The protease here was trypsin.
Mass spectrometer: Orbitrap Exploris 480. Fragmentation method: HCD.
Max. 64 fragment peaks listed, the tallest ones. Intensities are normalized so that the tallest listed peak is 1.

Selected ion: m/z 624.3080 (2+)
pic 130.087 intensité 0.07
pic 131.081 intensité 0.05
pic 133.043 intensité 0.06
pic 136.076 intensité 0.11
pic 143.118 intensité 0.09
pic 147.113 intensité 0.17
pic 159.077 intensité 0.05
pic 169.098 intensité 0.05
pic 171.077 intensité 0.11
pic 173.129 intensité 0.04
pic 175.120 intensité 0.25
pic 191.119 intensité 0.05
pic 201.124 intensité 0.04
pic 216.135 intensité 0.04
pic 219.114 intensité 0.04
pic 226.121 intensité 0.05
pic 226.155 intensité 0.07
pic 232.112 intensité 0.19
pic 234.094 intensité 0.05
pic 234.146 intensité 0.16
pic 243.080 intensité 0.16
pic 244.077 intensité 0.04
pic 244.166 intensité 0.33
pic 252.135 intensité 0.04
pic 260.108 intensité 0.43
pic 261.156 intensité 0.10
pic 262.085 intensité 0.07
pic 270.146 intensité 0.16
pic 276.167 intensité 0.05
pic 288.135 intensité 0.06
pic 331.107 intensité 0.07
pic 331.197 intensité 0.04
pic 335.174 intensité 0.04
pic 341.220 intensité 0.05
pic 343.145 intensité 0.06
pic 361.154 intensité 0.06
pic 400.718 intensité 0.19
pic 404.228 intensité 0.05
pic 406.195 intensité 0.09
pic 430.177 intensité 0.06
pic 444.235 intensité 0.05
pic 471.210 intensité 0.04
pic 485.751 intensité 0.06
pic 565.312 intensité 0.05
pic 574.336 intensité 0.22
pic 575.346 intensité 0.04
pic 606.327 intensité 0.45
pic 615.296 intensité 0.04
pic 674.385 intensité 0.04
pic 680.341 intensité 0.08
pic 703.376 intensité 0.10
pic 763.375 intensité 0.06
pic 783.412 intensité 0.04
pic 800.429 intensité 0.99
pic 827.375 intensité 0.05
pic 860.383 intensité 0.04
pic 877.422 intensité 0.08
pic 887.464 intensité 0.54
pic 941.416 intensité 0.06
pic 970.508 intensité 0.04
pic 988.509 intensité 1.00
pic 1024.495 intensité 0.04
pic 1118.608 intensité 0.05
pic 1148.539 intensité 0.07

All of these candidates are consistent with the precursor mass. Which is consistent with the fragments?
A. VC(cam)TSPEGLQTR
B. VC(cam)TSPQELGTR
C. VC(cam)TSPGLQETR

Result: A, VC(cam)TSPEGLQTR. Matched b and y fragment ions: 13 for A, 11 for B and 11 for C.

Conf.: secure, 99%
Fragment ions: imm. C(cam) 133.043; y1 175.120; a2 232.112; int. C(cam)T-H2O 244.077; b2 260.108; int. C(cam)T 262.085; y2 276.167; b3-H2O 343.145; b3 361.154; y7++ 400.718; y3 404.228; b4-H2O 430.177; y8++ 444.235; y9-H2O++ 485.751; y5 574.336; y6 703.376; y7 800.429; y8 887.464; y9-H2O 970.508; y9 988.509; y10 1148.539